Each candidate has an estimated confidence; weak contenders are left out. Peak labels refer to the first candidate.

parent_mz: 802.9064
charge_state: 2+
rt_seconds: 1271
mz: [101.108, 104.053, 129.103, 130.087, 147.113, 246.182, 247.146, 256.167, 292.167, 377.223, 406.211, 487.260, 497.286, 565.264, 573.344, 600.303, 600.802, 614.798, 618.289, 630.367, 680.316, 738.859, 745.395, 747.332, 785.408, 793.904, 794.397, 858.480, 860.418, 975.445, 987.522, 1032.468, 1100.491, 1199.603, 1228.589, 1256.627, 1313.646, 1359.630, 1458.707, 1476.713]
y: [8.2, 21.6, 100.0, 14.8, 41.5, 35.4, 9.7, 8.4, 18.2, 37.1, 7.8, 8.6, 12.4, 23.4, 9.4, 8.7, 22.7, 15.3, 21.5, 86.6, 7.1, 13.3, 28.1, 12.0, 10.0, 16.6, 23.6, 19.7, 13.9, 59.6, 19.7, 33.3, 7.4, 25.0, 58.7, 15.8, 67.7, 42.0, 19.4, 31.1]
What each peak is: y1 (147.113) | y2 (246.182) | y3 (377.223) | y5 (573.344) | y6 (630.367) | y7 (745.395) | y8 (858.480) | y9 (987.522) | y11 (1199.603) | y11^2 (600.303) | y12 (1256.627) | y13 (1313.646) | y14 (1476.713) | y14^2 (738.859) | b2 (292.167) | b4 (406.211) | b6 (618.289) | b7 (747.332) | b8 (860.418) | b9 (975.445) | b10 (1032.468) | b11^2 (565.264) | b12 (1228.589) | b12^2 (614.798) | b13 (1359.630) | b13^2 (680.316) | b14 (1458.707) | y1-18 (129.103) | y1-17 (130.087) | a1 (101.108) | precursor-18^2 (793.904) | precursor-17^2 (794.397) | imm. M (104.053)
Best match: KYGGPDEIDGPVMVK
Confidence: secure, 99%
Other possibilities: none in contention
Molecular formula: C71H113N17O23S; Theoretical neutral mass: 1603.7916 Da; Error: +4.1 ppm; Protein: 5-formaminoimidazole-4-carboxamide-1-(beta)-D-ribofuranosyl 5'-monophosphate synthetase (purP, Q6LXH8); Residues: 142-156; Species: Methanococcus maripaludis; Residues whose order the peaks leave open: P5-D6

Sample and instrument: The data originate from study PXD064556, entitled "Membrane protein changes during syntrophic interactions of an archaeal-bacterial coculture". Species in the dataset: Nitratidesulfovibrio vulgaris str. Hildenborough and Methanococcus maripaludis S2. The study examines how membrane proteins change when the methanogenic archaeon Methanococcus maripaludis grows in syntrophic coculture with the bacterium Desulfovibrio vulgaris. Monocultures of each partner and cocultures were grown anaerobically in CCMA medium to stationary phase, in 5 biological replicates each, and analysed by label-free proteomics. Sample details: material: whole cells; medium: CCMA medium, anaerobic, 37 °C; time: stationary phase. Cleaved with trypsin. Recorded with HCD fragmentation (instrument: Orbitrap Exploris 480).